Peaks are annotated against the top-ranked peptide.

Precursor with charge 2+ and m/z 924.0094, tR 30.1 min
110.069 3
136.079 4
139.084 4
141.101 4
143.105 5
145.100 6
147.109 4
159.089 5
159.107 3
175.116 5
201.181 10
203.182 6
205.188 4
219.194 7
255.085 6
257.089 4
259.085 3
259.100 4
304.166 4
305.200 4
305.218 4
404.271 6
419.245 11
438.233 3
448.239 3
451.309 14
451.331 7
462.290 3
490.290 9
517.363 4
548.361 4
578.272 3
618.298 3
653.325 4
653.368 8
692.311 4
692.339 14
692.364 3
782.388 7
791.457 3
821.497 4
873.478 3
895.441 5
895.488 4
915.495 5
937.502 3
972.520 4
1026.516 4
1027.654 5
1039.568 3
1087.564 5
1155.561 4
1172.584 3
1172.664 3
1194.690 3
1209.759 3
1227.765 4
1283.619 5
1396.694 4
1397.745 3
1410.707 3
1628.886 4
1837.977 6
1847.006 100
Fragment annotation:
y1	451.309
y4	821.497
y7	1194.690
b1	419.245
b2	490.290
b3	653.368
b4	782.388
b5	895.488
b6	1026.516
b7	1155.561
b8	1283.619
b9	1396.694
a2	462.290
precursor-NH3++	915.495
precursor	1847.006
Leading candidate: [iTRAQ8plex]-NAYELMEQIK[iTRAQ8plex]
Match confidence: confident, 99%
Molecular formula: C68[13C]14H135N19[15N]2O24S
Precursor mass error: -4.2 ppm
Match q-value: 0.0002
Residues whose order the peaks leave open: none

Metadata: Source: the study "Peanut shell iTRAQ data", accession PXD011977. The sample derives from Arachis hypogaea. Conditions of this sample: run type: fraction series; material: shell; extract: high-pH reversed-phase peptide fraction; itraq channels: mixed treatment conditions. Enzyme: trypsin. These spectra were measured on TripleTOF 5600.